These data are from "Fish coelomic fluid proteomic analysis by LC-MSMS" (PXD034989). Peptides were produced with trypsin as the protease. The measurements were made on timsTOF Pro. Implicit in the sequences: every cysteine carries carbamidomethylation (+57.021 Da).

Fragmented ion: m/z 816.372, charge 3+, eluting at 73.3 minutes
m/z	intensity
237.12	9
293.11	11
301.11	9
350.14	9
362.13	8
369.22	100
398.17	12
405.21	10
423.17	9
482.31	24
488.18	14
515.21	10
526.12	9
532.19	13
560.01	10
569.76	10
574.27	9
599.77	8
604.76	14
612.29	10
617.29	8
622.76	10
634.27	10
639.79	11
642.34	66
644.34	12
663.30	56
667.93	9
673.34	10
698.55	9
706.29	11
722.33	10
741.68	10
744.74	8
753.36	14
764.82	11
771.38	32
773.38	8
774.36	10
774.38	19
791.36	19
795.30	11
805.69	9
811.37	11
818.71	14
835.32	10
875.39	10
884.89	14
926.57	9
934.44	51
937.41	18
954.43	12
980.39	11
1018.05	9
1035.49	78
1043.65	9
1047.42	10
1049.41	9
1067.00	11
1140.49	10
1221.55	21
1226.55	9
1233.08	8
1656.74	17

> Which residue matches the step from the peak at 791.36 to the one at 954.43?
The step is 163.07; tyrosine (Y) has residue mass 163.06 and matches it.

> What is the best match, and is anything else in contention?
{"FTGDEIQYGQSWTYECLPPR": 0.99}

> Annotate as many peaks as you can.
293.11	int YE
369.22	y3
405.21	int IQY
482.31	y4
642.34	y5
663.30	b6
753.36	y6-H2O
771.38	y6
791.36	b7
934.44	y7
937.41	b8-NH3
954.43	b8
1035.49	y8
1221.55	y9
1226.55	b11
1656.74	y13

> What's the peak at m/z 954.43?
Peak m/z 954.43 -> b8: the first 8 residues (FTGDEIQY), charge 1+.

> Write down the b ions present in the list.
b6, b7, b8 and b11.

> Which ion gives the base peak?
Ion: y3. m/z: 369.22. Corresponds to the last 3 residues (PPR), charge 1+.

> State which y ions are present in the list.
y3, y4, y5, y6, y7, y8, y9 and y13.